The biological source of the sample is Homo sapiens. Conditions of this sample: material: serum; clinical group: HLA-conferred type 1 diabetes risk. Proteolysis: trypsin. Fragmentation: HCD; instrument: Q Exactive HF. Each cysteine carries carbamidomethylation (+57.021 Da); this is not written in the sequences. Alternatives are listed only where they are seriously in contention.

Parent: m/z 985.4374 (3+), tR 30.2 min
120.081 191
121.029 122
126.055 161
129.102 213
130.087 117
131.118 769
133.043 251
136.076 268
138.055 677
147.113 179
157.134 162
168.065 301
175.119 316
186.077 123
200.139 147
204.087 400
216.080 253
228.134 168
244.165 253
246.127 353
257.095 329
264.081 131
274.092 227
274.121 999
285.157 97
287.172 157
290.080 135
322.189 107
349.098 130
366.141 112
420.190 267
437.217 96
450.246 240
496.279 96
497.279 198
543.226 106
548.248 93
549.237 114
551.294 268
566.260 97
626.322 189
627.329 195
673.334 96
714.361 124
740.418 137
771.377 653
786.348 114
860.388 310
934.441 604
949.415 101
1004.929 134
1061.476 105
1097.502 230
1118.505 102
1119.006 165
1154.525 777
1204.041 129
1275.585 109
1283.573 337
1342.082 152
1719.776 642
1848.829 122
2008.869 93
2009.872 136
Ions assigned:
- y1, 175.12
- y2, 322.19
- y4, 450.25
- y5, 551.29
- y6, 714.36
- y7, 771.38
- y8, 934.44
- y9, 1097.50
- y10, 1154.53
- y11, 1283.57
- y15, 1719.78
- y15^2, 860.39
- y16, 1848.83
- y17, 2008.87
- y17^2, 1004.93
- y18^2, 1061.48
- y19^2, 1118.51
- y23^2, 1275.59
- b2, 274.12
- a2, 246.13
- int(LN-28), 200.14
- int(LN), 228.13
- int(GLN), 285.16
- int(CE), 290.08
- int(CMG), 349.10
- int(PN(-nh3)NK), 437.22
- int(PN(-nh3)NKE), 566.26
- imm. F, 120.08
- imm. C(cam), 133.04
- imm. Y, 136.08
- y19^2 iso1, 1119.01
- y17 iso1, 2009.87
Peptide call: LCMGSGLNLCEPN(-nh3)NKEGYYGYTGAFR (prob. 0.35); LCMGSGLNLCEPNN(-nh3)KEGYYGYTGAFR (prob. 0.35)
The site of the modification is ambiguous.
Precursor neutral mass: 2953.290 Da